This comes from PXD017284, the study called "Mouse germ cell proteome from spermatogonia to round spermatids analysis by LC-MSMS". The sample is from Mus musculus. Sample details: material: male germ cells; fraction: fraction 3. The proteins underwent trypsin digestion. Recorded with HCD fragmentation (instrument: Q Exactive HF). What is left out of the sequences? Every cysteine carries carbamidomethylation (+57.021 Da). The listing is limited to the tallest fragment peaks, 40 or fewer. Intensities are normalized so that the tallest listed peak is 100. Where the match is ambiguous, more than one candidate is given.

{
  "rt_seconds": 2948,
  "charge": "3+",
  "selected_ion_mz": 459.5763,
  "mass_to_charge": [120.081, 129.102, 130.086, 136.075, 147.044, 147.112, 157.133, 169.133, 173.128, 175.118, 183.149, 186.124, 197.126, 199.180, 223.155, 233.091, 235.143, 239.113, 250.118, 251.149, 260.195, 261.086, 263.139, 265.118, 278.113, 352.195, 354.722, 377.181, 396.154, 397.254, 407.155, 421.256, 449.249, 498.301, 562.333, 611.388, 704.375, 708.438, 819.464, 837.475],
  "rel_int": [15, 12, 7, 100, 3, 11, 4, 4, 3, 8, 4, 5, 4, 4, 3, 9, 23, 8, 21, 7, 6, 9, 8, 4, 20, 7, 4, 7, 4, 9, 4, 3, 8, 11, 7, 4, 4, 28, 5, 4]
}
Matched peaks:
147.112: y1
260.195: y2
397.254: y3
498.301: y4
611.388: y5
708.438: y6
354.722: y6^2
837.475: y7
263.139: b2
377.181: b3
129.102: y1-H2O
130.086: y1-NH3
819.464: y7-H2O
235.143: a2
223.155: internal-HL-CO
239.113: internal-TH
250.118: internal-YN-CO
251.149: internal-HL
278.113: internal-YN
352.195: internal-LTH
407.155: internal-NYE
449.249: internal-PLTH
562.333: internal-PLTHL
136.075: imm(Y)
Candidate: VYNYEPLTHLK 0.99
Molecular formula: C65H97N15O18 | Theoretical neutral mass: 1375.7136 Da | Error: -4.7 ppm | Bond coverage: 9 of 10 | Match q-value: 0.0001 | Taxon: Mus musculus